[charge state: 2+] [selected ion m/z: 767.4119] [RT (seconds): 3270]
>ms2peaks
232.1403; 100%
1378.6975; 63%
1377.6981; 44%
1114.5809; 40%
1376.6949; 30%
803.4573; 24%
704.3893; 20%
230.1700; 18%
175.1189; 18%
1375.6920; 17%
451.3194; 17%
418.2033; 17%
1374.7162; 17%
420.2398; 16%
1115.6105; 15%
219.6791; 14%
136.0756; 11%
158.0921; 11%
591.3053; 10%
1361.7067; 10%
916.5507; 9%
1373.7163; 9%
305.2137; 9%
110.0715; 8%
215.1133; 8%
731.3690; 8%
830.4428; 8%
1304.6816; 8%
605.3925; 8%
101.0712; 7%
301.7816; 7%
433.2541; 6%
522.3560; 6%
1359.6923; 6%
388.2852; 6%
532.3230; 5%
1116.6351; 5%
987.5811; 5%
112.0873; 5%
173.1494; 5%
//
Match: [TMTpro]-DGNLVLAEADGR, near certain, 99%
Modifications: a TMTpro tag on the N-terminus
Formula: C58[13C]7H109N17[15N]2O23
Bond coverage: 9 of 11
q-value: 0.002
Observed mass: 1532.809 Da
Cleavage: one end was not made by the enzyme
What each peak is:
175.1189 → y1
232.1403 → y2
418.2033 → y4
731.3690 → y7
830.4428 → y8
1114.5809 → y11
420.2398 → b1
591.3053 → b3
704.3893 → b4
803.4573 → b5
916.5507 → b6
987.5811 → b7
1116.6351 → b8
1359.6923 → b11
158.0921 → y1-NH3
215.1133 → y2-NH3
112.0873 → imm(R-NH3)
305.2137 → intact tag

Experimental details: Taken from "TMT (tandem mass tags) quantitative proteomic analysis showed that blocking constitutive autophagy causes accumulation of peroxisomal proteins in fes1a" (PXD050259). Sample from Arabidopsis thaliana. Sample conditions: material: seedlings; medium: MS solid medium. Proteins were subjected to digestion with trypsin. Instrument = Q Exactive HF; fragmentation = HCD.